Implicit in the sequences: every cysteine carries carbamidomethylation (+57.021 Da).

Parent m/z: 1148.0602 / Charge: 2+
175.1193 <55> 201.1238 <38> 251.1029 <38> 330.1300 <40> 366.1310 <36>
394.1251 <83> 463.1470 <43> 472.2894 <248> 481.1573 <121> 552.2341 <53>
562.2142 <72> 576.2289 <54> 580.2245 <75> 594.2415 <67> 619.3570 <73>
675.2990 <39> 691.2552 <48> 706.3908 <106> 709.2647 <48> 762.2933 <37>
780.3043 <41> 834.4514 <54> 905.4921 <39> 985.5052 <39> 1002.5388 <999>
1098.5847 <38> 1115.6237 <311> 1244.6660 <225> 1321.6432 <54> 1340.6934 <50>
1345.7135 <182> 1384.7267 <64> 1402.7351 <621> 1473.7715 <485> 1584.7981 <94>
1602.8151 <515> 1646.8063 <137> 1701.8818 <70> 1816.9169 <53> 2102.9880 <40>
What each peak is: {"175.1193": "y(1) +R", "472.2894": "y(4) +PVT", "619.3570": "y(5) +F", "706.3908": "y(6) +S", "834.4514": "y(7) +Q", "905.4921": "y(8) +A", "1002.5388": "y(9) +P", "1115.6237": "y(10) +L", "1244.6660": "y(11) +E", "1345.7135": "y(12) +T", "1402.7351": "y(13) +G", "1473.7715": "y(14) +A", "1602.8151": "y(15) +E", "1701.8818": "y(16) +V", "1816.9169": "y(17) +D", "201.1238": "b(2) +IS", "594.2415": "b(5) +YDD", "985.5052": "y(9)-NH3", "1384.7267": "y(13)-H2O", "1584.7981": "y(15)-H2O", "576.2289": "b(5)-H2O", "675.2990": "b(6)-H2O", "2102.9880": "b(20)-H2O", "251.1029": "int SY", "330.1300": "int DDV", "366.1310": "int SYD", "394.1251": "int YDD", "481.1573": "int SYDD"}
Plausible peptides: {"ISYDDVEAGTELPAQSFPVTR": "secure, 99%"}
Modifications: none
Formula: C101H155N25O36
Theoretical neutral mass: 2294.1067 Da
Error: -0.4 ppm
Intensity explained: 87%
Bond coverage: 16 of 20
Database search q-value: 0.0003
Observed mass: 2294.106 Da
Residues the ladder does not order: I1-S2, Y3-D4, P18-T20

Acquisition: The specimen is from Streptomyces rimosus subsp. rimosus. Recorded for this sample: material: cells. Cleaved with trypsin. Instrument = Q Exactive HF. These are deconvoluted peaks, so an ion of higher charge, the precursor included, can appear at its 1+ m/z.